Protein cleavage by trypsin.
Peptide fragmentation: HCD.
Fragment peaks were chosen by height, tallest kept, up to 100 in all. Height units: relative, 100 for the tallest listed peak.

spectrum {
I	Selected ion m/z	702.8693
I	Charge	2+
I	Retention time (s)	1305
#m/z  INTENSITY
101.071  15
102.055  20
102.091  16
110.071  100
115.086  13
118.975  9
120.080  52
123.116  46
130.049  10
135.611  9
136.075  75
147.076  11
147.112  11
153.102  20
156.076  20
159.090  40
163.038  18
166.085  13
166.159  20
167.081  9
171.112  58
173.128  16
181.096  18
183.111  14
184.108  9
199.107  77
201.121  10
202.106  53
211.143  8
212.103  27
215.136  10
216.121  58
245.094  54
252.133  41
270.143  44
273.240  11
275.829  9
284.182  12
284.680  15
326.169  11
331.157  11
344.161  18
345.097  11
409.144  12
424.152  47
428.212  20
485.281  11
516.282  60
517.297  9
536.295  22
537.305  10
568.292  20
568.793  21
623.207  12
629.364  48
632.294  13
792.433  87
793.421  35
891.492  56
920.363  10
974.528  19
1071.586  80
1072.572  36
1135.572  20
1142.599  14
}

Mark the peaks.
y(5) 516.282, y(6) 629.364, y(7) 792.433, y(8) 891.492, y(10) 1135.572, y(10)^2 568.292, b(2) 199.107, b(3) 270.143, y(9)-CH4SO 974.528, y(10)-CH4SO 1071.586, y(10)-CH4SO^2 536.295, b(2)-H2O 181.096, b(3)-H2O 252.133, a(2) 171.112, int PM(ox)V 344.161, imm(Y) 136.075, y(10)^2 M+1 568.793

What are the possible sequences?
{"TPAPM(ox)VYIGNLGR": "99%"}

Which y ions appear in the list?
y5, y6, y7, y8 and y10.

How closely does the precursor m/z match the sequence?
Calc. m/z 702.8688, error +0.7 ppm.